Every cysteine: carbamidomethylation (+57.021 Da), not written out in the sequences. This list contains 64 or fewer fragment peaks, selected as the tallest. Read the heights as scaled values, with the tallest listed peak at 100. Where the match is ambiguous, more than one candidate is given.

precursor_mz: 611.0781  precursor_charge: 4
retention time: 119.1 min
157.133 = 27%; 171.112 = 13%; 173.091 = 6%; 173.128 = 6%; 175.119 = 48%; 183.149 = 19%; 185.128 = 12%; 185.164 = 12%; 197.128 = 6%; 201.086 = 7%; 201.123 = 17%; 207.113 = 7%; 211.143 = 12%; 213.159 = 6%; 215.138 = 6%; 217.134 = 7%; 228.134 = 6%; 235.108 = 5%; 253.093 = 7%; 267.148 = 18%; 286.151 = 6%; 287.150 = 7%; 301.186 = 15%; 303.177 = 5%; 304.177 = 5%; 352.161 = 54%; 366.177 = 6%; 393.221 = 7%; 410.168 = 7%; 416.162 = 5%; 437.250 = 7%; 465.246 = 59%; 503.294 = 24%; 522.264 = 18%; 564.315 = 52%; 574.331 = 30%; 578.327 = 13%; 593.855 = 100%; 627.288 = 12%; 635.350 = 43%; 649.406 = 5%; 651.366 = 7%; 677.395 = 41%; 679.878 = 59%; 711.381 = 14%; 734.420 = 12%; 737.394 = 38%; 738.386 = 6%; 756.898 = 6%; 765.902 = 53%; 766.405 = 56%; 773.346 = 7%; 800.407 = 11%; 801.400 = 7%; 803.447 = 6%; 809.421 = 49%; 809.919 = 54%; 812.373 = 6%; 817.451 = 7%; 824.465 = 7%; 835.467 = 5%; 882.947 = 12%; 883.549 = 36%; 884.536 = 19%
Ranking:
1. VDHIVLFSGDGDFRPLVASLQR (0.99)
Modified residues: none; Error: -1.2 ppm; Explained intensity: 72%; Bonds covered: 14 of 21; From protein: NYN domain-containing protein (SPO3206, Q5LNJ8); Residues: 111-132; Precursor neutral mass: 2440.283 Da; Order not shown by the fragments: V1-H3, F13-V17, S19-L20
Fragment assignments:
int(VA)	171.112
int(SL-CO)	173.128
y1	175.119
int(PL-CO)	183.149
int(IV-CO)	185.164
int(SL)	201.123
int(FS-CO)	207.113
int(PL)	211.143
int(IV)	213.159
int(FS)	235.108
int(DH)	253.093
y2-NH3	286.151
y2	303.177
int(FR)	304.177
b3	352.161
int(DHI)	366.177
a4	437.250
b4	465.246
y4	503.294
b5	564.315
y5	574.331
y10^2	593.855
a6	649.406
y11^2	651.366
b6	677.395
y12^2	679.878
y13^2	737.394
y14-H2O^2	756.898
y14^2	765.902
y14^2+i	766.405
y15-H2O^2	800.407
y15^2	809.421
y15^2+i	809.919
b7	824.465
y16^2	882.947

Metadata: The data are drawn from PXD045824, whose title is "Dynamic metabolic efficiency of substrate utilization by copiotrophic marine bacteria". Organisms in this study: Alteromonas macleodii and Ruegeria pomeroyi DSS-3. Conditions of this sample: strain: DSS-3; material: cells; medium: acetate. Protease: trypsin. Recorded on Orbitrap Fusion.